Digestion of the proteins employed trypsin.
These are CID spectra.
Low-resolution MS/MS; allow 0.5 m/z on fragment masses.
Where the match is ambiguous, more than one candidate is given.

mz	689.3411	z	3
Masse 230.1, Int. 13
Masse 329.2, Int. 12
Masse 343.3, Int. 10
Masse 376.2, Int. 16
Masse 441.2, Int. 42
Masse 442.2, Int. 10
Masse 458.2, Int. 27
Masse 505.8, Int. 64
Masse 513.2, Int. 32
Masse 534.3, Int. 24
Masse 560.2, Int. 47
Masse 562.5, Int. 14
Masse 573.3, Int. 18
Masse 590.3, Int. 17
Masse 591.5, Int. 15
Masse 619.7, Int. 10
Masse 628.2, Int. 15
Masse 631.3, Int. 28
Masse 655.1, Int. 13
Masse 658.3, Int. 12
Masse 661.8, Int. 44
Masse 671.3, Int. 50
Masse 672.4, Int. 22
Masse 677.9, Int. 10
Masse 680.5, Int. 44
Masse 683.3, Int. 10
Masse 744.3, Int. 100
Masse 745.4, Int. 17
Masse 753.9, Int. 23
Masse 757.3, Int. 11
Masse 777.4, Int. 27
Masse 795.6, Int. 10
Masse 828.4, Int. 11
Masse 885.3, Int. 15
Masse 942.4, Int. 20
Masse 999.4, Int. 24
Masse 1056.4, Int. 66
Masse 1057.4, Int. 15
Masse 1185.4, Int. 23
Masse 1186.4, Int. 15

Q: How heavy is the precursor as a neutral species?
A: Evaluating 3 × (m/z − 1.00728) gives 2065.001 Da.

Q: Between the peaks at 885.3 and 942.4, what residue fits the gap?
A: Spacing 57.1 -> glycine (G), residue mass 57.0.

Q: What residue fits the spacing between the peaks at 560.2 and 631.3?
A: The separation is 71.1, consistent with alanine (A) at residue mass 71.0.

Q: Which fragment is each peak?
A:
329.2	y3
442.2	y4
513.2	y5
628.2	y6
757.3	y7
828.4	y8
885.3	y9
942.4	y10
999.4	y11
1056.4	y12
1185.4	y13
661.8	y14^2
753.9	y16^2
560.2	b4
631.3	b5
744.3	b6
441.2	b7^2
505.8	b8^2
534.3	b9^2
562.5	b10^2
619.7	b12^2
655.1	b13^2
777.4	b15^2
683.3	precursor-H2O^3
745.4	b6 isotope
1057.4	y12 isotope
1186.4	y13 isotope

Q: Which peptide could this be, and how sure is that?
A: [+229.1629]-SAGDALHEGGGGAEDALGPR (confidence 99%)

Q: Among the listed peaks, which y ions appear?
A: y3, y4, y5, y6, y7, y8, y9, y10, y11, y12, y13, y14 and y16.

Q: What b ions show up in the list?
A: b4, b5, b6, b7, b8, b9, b10, b12, b13 and b15.

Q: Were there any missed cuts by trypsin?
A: No, none.